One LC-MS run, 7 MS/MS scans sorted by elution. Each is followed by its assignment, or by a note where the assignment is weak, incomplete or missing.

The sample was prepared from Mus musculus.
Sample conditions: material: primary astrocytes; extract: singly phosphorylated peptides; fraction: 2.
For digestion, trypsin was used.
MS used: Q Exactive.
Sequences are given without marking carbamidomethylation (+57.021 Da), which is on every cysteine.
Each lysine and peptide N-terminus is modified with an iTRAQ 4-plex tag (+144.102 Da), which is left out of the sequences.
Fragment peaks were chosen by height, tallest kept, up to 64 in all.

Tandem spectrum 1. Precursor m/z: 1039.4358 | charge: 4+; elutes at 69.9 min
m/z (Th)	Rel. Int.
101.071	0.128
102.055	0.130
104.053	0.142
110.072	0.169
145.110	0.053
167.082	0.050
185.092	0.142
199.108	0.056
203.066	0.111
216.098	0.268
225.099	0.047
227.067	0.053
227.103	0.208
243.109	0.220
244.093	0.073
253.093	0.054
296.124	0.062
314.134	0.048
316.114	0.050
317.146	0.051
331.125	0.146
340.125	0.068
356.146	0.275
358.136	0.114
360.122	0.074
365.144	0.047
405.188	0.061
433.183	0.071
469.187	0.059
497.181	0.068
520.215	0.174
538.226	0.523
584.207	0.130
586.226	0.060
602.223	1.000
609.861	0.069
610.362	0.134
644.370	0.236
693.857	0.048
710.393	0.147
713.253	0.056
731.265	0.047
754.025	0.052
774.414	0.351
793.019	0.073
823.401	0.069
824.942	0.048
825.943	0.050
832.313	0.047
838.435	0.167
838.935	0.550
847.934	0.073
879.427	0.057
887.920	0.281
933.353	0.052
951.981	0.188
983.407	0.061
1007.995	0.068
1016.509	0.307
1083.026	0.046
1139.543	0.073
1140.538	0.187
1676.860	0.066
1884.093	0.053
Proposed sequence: SKAQKENS(+79.97)MEEPEEMDSQDAETTNTTEPM(+15.99)DHS
Certainty: likely, 80%
Lower-ranked matches: S(+79.97)KAQKENSMEEPEEMDSQDAETTNTTEPM(+15.99)DHS (unlikely, 10%)
Organism: Mus musculus
Assigned peaks, taking the likeliest candidate: [(243.109, "y2"), (358.136, "y3"), (602.223, "y5"), (731.265, "y6"), (832.313, "y7"), (933.353, "y8"), (609.861, "b7^2"), (823.401, "b10^2"), (887.920, "b11^2"), (225.099, "y2-18"), (340.125, "y3-18"), (538.226, "y5-64"), (584.207, "y5-18"), (713.253, "y6-18"), (983.407, "y9-64"), (644.370, "b8-98^2"), (774.414, "b10-98^2"), (1676.860, "b11-98"), (838.935, "b11-98^2"), (951.981, "b13-98^2"), (1016.509, "b14-98^2"), (1139.543, "b16-98^2"), (199.108, "internal-EP-28"), (203.066, "internal-DS"), (216.098, "internal-SQ"), (227.103, "internal-EP"), (244.093, "internal-EN"), (253.093, "internal-DH"), (316.114, "internal-DAE"), (317.146, "internal-TTN"), (331.125, "internal-DSQ"), (356.146, "internal-EEP"), (360.122, "internal-PM(+15.99)D"), (497.181, "internal-PM(+15.99)DH"), (101.071, "imm(Q)"), (102.055, "imm(E)"), (104.053, "imm(M)"), (110.072, "imm(H)"), (145.110, "whole tag")]

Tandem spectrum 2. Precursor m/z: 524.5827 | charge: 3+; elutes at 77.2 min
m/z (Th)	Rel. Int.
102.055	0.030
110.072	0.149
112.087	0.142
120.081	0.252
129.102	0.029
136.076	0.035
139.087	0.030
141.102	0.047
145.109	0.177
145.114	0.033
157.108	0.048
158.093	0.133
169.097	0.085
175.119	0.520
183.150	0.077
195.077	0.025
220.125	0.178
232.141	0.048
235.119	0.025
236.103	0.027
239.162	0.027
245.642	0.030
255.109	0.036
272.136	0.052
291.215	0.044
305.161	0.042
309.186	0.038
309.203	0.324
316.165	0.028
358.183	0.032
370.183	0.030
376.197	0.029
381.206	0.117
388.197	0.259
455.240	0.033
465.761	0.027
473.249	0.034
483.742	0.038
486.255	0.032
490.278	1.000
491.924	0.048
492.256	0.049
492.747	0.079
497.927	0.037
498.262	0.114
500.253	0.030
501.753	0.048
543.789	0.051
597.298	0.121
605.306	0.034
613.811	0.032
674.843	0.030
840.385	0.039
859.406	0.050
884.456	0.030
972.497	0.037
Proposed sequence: SSS(+79.97)PLDRDPAFR
Certainty: likely, 80%
Lower-ranked matches: SS(+79.97)SPLDRDPAFR (unlikely, 15%)
Organism: Mus musculus
Assigned peaks, taking the likeliest candidate: [(175.119, "y1"), (490.278, "y4"), (245.642, "y4^2"), (605.306, "y5"), (381.206, "y6^2"), (543.789, "y9^2"), (232.141, "b1"), (157.108, "y1-18"), (158.093, "y1-17"), (305.161, "y2-17"), (376.197, "y3-17"), (473.249, "y4-17"), (859.406, "y7-17"), (972.497, "y8-17"), (486.255, "y8-18^2"), (388.197, "b3-98"), (492.747, "b8-98^2"), (491.924, "precursor-98^3"), (141.102, "internal-PA-28"), (169.097, "internal-PA"), (272.136, "internal-DR"), (316.165, "internal-PAF"), (597.298, "internal-PLDRD"), (112.087, "imm(R-17)"), (120.081, "imm(F)"), (145.109, "whole tag"), (492.256, "precursor-98^3 M+1")]

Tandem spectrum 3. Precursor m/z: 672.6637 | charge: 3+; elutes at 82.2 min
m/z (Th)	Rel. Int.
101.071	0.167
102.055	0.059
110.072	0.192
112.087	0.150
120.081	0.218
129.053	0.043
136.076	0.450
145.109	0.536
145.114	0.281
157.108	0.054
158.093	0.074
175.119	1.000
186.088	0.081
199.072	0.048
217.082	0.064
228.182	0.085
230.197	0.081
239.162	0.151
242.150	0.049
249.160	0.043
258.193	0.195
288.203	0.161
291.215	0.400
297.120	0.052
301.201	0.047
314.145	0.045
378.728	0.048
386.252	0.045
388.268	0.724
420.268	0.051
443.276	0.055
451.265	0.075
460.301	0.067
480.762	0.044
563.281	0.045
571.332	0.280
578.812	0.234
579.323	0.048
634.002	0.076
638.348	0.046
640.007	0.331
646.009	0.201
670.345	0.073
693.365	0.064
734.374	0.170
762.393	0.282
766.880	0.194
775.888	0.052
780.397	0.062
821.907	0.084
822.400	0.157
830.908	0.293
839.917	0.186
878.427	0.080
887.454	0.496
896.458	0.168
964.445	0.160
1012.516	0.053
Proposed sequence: LQGQLNRSDS(+79.97)NQYIR
Certainty: probable, 95%
Theoretical neutral mass: 2014.9708 Da | Organism: Mus musculus
Assigned peaks: [(175.119, "y1"), (288.203, "y2"), (451.265, "y3"), (579.323, "y4"), (693.365, "y5"), (258.193, "b1"), (386.252, "b2"), (443.276, "b3"), (571.332, "b4"), (578.812, "b9^2"), (157.108, "y1-18"), (158.093, "y1-17"), (762.393, "y6-98"), (964.445, "y8-98"), (766.880, "y13-98^2"), (830.908, "y14-98^2"), (670.345, "b11-98^2"), (734.374, "b12-98^2"), (230.197, "a1"), (640.007, "precursor-98^3"), (186.088, "internal-QG"), (242.150, "internal-QL"), (314.145, "internal-QGQ"), (101.071, "imm(Q)"), (112.087, "imm(R-17)"), (136.076, "imm(Y)"), (145.109, "whole tag")]

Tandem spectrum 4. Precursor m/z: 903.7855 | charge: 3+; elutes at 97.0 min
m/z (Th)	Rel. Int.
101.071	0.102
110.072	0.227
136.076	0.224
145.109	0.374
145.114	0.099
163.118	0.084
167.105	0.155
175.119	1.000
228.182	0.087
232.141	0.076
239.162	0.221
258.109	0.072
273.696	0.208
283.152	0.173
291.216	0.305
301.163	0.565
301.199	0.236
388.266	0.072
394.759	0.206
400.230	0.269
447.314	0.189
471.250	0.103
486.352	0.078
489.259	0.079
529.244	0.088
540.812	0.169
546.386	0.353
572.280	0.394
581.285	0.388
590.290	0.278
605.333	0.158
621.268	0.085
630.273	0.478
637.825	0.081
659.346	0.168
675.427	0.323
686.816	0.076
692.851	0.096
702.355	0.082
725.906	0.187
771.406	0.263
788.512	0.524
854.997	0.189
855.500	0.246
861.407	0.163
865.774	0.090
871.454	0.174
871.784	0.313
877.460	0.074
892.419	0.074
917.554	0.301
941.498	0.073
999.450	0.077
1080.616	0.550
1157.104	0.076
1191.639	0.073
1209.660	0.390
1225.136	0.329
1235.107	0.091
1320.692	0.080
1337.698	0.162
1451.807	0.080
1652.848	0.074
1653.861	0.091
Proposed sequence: SS(+79.97)PKSSDSDLQEYELEVKR
Certainty: probable, 90%
Theoretical neutral mass: 2708.3271 Da | Organism: Mus musculus
Assigned peaks: [(175.119, "y1"), (447.314, "y2"), (546.386, "y3"), (273.696, "y3^2"), (675.427, "y4"), (788.512, "y5"), (394.759, "y5^2"), (917.554, "y6"), (1080.616, "y7"), (540.812, "y7^2"), (1209.660, "y8"), (605.333, "y8^2"), (725.906, "y10^2"), (1652.848, "y12"), (232.141, "b1"), (529.244, "b7^2"), (630.273, "b9^2"), (686.816, "b10^2"), (1191.639, "y8-18"), (1320.692, "y9-17"), (301.163, "b2-98"), (581.285, "b9-98^2"), (621.268, "b9-18^2"), (637.825, "b10-98^2"), (258.109, "internal-QE"), (659.346, "internal-PKSSD"), (101.071, "imm(Q)"), (136.076, "imm(Y)"), (145.109, "whole tag"), (1653.861, "y12 M+1")]

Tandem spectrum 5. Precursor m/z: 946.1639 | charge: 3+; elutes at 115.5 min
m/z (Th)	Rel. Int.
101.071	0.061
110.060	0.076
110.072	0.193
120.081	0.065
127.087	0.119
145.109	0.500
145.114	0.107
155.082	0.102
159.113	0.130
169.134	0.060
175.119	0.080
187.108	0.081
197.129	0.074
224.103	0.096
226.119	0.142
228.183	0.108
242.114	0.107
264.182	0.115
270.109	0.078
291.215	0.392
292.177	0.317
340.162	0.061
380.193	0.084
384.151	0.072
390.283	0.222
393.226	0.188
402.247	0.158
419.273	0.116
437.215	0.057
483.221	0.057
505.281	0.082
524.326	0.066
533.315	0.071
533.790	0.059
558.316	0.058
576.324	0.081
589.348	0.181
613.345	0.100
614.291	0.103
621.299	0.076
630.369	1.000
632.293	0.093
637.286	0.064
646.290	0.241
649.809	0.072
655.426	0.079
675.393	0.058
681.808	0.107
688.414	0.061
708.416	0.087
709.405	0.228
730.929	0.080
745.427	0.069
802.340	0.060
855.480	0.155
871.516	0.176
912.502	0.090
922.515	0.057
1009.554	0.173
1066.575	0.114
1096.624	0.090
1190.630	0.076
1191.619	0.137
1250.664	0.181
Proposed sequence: FTPVVSKFS(+79.97)PGAPSGPGPQPNQK
Certainty: probable, 95%
Theoretical neutral mass: 2835.4686 Da | Organism: Mus musculus
Assigned peaks: [(291.215, "y1"), (419.273, "y2"), (533.315, "y3"), (630.369, "y4"), (855.480, "y6"), (912.502, "y7"), (1009.554, "y8"), (505.281, "y8^2"), (1066.575, "y9"), (533.790, "y9^2"), (1250.664, "y11"), (292.177, "b1"), (393.226, "b2"), (589.348, "b4"), (688.414, "b5"), (524.326, "b7^2"), (402.247, "y2-17"), (613.345, "y4-17"), (709.405, "b11-98^2"), (264.182, "a1"), (127.087, "internal-PG-28"), (155.082, "internal-PG"), (159.113, "internal-VS-28"), (169.134, "internal-PV-28"), (187.108, "internal-VS"), (197.129, "internal-PV"), (224.103, "internal-PSG-18"), (226.119, "internal-PQ"), (242.114, "internal-PSG"), (340.162, "internal-QPN"), (380.193, "internal-PGPQ"), (437.215, "internal-PQPN"), (655.426, "internal-PVVSK"), (101.071, "imm(Q)"), (120.081, "imm(F)"), (145.109, "whole tag")]

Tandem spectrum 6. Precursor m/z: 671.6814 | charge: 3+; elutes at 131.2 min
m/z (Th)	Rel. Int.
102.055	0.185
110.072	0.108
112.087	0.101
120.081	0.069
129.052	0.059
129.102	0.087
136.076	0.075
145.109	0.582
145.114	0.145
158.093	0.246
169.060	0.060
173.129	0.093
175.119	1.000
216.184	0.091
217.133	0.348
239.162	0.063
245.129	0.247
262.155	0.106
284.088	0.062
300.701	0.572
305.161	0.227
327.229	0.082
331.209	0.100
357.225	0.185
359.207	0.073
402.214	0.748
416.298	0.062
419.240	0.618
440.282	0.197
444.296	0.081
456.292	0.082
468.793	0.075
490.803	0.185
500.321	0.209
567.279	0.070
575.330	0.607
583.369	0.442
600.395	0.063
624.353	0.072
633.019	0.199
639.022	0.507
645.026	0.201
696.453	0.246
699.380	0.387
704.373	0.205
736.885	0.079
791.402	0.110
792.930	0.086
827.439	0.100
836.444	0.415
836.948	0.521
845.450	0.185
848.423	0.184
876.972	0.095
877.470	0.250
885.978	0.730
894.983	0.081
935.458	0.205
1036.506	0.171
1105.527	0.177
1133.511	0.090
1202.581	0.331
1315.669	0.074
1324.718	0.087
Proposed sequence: VSIRLPS(+79.97)TSGSEGVPFR
Certainty: confident, 99%
Theoretical neutral mass: 2012.0214 Da | Organism: Mus musculus
Assigned peaks: [(175.119, "y1"), (419.240, "y3"), (575.330, "y5"), (704.373, "y6"), (791.402, "y7"), (848.423, "y8"), (935.458, "y9"), (1036.506, "y10"), (331.209, "b2"), (444.296, "b3"), (600.395, "b4"), (300.701, "b4^2"), (158.093, "y1-17"), (305.161, "y2-17"), (402.214, "y3-17"), (1105.527, "y11-98"), (1202.581, "y12-98"), (1315.669, "y13-98"), (792.930, "y15-98^2"), (836.444, "y16-98^2"), (583.369, "b4-17"), (696.453, "b5-17"), (440.282, "b7-98^2"), (490.803, "b8-98^2"), (699.380, "b13-98^2"), (216.184, "a1"), (416.298, "a3"), (639.022, "precursor-98^3"), (217.133, "internal-PF-28"), (245.129, "internal-PF"), (357.225, "internal-SIR"), (102.055, "imm(E)"), (112.087, "imm(R-17)"), (120.081, "imm(F)"), (145.109, "whole tag"), (836.948, "y16-98^2 M+1")]

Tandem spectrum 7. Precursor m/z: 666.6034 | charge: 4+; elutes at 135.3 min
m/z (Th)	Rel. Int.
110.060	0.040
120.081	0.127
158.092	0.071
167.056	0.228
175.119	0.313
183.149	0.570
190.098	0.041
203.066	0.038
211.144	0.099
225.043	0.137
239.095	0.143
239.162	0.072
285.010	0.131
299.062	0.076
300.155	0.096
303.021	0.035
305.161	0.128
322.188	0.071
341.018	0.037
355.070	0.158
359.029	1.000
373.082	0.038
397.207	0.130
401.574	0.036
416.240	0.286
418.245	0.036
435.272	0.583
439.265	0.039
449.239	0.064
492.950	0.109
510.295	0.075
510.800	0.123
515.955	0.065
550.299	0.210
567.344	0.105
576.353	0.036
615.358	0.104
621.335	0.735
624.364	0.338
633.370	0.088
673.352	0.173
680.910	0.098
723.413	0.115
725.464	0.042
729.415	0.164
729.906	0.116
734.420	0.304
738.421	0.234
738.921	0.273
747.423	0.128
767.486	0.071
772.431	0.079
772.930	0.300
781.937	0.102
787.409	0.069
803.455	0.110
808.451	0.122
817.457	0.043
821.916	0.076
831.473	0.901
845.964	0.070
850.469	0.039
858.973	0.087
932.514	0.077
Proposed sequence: GKHRPSS(+79.97)LNLDSATPIADLFR
Certainty: possible, 50%
Lower-ranked matches: GKHRPS(+79.97)SLNLDSATPIADLFR (possible, 45%)
Organism: Mus musculus
Assigned peaks, taking the likeliest candidate: [(175.119, "y1"), (322.188, "y2"), (435.272, "y3"), (550.299, "y4"), (621.335, "y5"), (734.420, "y6"), (831.473, "y7"), (416.240, "y7^2"), (932.514, "y8"), (767.486, "b4"), (673.352, "b9^2"), (449.239, "b9^3"), (787.409, "b11^2"), (158.092, "y1-17"), (305.161, "y2-17"), (418.245, "y3-17"), (510.800, "b7-98^2"), (567.344, "b8-98^2"), (624.364, "b9-98^2"), (680.910, "b10-98^2"), (738.421, "b11-98^2"), (781.937, "b12-98^2"), (821.916, "b12-18^2"), (817.457, "b13-98^2"), (183.149, "internal-PI-28"), (203.066, "internal-DS"), (211.144, "internal-PI"), (300.155, "internal-IAD"), (397.207, "internal-PIAD"), (510.295, "internal-PIADL"), (120.081, "imm(F)"), (738.921, "b11-98^2 M+1")]